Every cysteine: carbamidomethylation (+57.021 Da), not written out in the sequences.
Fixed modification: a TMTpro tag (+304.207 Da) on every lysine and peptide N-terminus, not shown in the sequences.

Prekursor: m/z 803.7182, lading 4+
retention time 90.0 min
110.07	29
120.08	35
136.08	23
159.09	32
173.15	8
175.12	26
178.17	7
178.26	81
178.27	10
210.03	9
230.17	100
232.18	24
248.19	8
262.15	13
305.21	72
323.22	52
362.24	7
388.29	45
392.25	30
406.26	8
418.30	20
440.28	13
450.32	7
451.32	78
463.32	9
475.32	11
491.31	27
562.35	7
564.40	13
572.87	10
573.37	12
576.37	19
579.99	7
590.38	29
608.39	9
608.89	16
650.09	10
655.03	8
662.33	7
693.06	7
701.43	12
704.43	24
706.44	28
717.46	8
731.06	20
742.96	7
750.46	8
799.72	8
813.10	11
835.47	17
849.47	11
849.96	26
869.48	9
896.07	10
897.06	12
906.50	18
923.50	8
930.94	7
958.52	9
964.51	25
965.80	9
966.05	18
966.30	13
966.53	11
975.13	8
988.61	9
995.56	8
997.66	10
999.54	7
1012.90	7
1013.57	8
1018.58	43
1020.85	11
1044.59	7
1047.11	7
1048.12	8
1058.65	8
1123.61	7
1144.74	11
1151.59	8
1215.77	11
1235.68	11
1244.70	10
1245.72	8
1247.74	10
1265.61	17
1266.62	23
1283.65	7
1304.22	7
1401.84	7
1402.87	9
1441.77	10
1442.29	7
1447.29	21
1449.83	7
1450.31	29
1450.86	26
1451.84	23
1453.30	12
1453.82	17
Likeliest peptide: SVVNMEWDKIWAFNKK - confident
Formula: C125[13C]28H239N27[15N]8O36S | Theoretical neutral mass: 3210.8370 Da | Mass error: +2.1 ppm | Matched intensity: 31% | Neutral mass: 3210.844 Da | Order not shown by the fragments: W7-D8, N14-K15
Fragment ions: 120.08 imm. F | 159.09 imm. W | 305.21 cleaved tag | 392.25 b1 | 451.32 y1 | 463.32 a2 | 491.31 b2 | 572.87 y4++ | 573.37 y4++ isotope | 590.38 b3 | 608.39 y5++ | 701.43 y6++ | 704.43 b4 | 835.47 b5 | 849.47 b9++ | 964.51 b6 | 997.66 y3 | 1144.74 y4 | 1215.77 y5 | 1245.72 y12-H2O++ | 1265.61 b8 | 1266.62 b8 isotope | 1401.84 y6

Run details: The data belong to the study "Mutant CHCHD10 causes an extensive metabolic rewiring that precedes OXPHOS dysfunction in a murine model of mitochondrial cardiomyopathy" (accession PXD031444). Sample source (organism): Mus musculus. Conditions of this sample: material: heart. Proteins were digested with trypsin. The instrument in this experiment was Orbitrap Fusion Lumos; ions were fragmented by HCD.